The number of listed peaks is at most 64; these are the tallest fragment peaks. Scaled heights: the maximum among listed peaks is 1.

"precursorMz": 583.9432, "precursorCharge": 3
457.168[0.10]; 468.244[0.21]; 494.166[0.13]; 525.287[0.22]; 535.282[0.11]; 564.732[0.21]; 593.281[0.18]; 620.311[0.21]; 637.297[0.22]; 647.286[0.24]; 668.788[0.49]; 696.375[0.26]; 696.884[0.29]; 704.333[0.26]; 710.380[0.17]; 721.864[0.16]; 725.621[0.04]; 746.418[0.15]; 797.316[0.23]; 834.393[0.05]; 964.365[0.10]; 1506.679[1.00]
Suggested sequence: SGVGISM[+15.9949]YNDKNGYTK 0.90
Mods: oxidation on M7
Elemental formula: C74H116N20O27S
Error: +2.2 ppm
Share of listed intensity explained: 37%
Measured neutral mass: 1748.808 Da
Matched peaks:
- y4, 468.244
- y6, 710.380
- y11++, 668.788
- y13, 1506.679

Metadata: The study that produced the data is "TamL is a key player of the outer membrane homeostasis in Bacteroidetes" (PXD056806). Origin (species): Flavobacterium johnsoniae. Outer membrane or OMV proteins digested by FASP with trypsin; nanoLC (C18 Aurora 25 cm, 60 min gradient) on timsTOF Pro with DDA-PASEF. Sample details: medium: CYE medium. Digested with trypsin. Analysis was carried out on timsTOF Pro.